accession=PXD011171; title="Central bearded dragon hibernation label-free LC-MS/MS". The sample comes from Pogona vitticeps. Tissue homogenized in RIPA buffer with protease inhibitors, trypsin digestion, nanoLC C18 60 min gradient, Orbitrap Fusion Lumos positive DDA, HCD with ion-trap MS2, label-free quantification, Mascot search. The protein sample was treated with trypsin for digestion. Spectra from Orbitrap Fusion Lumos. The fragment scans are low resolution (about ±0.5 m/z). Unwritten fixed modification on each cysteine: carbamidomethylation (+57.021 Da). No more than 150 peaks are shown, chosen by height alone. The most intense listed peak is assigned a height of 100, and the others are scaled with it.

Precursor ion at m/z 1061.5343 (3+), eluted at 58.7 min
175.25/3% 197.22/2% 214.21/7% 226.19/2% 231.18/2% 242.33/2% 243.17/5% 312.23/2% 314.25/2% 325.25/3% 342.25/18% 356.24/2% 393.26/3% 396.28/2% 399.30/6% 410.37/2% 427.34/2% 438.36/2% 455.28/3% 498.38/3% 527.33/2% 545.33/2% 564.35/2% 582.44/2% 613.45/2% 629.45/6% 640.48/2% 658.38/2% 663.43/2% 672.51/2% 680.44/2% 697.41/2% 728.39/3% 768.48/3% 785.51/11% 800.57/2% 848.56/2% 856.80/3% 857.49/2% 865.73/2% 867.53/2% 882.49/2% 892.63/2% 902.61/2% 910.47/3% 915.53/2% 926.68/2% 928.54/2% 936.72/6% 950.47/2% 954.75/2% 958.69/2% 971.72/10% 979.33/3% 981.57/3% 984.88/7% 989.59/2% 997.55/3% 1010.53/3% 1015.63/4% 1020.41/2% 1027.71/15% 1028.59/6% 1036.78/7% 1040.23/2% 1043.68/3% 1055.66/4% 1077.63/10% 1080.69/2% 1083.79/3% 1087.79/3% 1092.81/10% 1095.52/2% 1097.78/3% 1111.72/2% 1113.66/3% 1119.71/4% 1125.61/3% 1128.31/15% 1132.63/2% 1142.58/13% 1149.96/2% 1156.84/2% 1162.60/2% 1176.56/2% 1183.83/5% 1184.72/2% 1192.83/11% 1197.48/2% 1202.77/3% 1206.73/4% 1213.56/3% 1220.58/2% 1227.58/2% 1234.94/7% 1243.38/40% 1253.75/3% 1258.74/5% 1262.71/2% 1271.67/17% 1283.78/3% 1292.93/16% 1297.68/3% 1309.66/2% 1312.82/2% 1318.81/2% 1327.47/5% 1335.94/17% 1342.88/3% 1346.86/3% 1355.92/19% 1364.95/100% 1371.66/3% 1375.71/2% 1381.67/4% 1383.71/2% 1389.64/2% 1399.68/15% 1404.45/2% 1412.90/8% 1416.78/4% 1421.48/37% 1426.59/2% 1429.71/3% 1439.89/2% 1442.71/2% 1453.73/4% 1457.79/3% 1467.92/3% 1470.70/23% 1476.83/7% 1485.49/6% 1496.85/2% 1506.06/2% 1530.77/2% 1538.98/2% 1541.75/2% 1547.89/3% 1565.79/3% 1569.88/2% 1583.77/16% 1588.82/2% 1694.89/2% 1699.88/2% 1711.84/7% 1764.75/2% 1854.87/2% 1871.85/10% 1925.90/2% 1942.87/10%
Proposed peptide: VNQIGSVTEAIQACKLAQENGWGVMVSHR [0.99]
Mass error: +1.6 ppm; Intensity explained: 57%; Bond coverage: 24 of 28; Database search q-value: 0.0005; Protein match: Alpha-enolase (ENO2, A0A6J0UNW7); Location: 344-372; Taxon: Pogona vitticeps; Order not fixed by the main ion series: V1-N2, I11-Q12, N20-W22
Peak assignments: 1364.95 (y25++), 1243.38 (y22++), 1421.48 (y26++), 1470.70 (y13), 1355.92 (y25-H2O++), 342.25 (b3), 1335.94 (y24++), 1271.67 (y11), 1292.93 (y23++), 1583.77 (y14), 1128.31 (y20++), 1399.68 (y12), 1142.58 (y10), 785.51 (y7), 1192.83 (y21++), 1942.87 (y17), 1092.81 (y19++), 1871.85 (y16), 1711.84 (y15), 214.21 (b2), 629.45 (y5), 399.30 (y3), 1381.67 (y12-H2O), 455.28 (b4), 981.57 (b10-H2O), 498.38 (y4), 1010.53 (y9-H2O), 175.25 (y1), 728.39 (y6), 1565.79 (y14-H2O), 393.26 (y7++), 680.44 (b7-H2O), 928.54 (b9), 312.23 (y2), 800.57 (b15++)